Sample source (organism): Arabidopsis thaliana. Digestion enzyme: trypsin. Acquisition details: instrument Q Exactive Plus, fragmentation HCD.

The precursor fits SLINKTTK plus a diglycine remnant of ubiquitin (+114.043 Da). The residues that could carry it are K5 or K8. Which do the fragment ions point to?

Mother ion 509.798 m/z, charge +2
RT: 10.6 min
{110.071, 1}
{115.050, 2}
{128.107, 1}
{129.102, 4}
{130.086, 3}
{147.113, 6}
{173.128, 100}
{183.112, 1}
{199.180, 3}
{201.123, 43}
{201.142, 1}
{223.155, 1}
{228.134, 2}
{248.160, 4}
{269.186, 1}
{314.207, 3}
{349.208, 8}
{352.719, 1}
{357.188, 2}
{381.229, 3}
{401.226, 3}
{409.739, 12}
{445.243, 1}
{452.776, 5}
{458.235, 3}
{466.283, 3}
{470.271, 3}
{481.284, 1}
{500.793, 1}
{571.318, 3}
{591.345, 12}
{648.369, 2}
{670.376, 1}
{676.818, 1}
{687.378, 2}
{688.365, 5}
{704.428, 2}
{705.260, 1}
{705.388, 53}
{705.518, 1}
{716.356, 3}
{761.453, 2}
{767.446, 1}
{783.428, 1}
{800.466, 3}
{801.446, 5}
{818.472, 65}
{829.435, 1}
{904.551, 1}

SLINK(gg)TTK, with K5 as the site. A modification at K5 accounts for y1 at 147.113, y2 at 248.160 and y3 at 349.208, whereas one at K8 does not.

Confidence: secure
Fragment annotation: 129.102: y1-18, 130.086: y1-17, 147.113: y1, 173.128: a2, 183.112: b2-18, 201.123: b2, 228.134: internal IN, 248.160: y2, 314.207: b3, 349.208: y3, 357.188: internal NK(gg), 401.226: y6-17(2+), 409.739: y6(2+), 445.243: internal K(gg)TT, 458.235: internal NK(gg)T, 466.283: y7(2+), 470.271: internal INK(gg), 500.793: p-18(2+), 571.318: internal INK(gg)T, 591.345: y4, 687.378: y5-18, 688.365: y5-17, 705.388: y5, 800.466: y6-18, 801.446: y6-17, 818.472: y6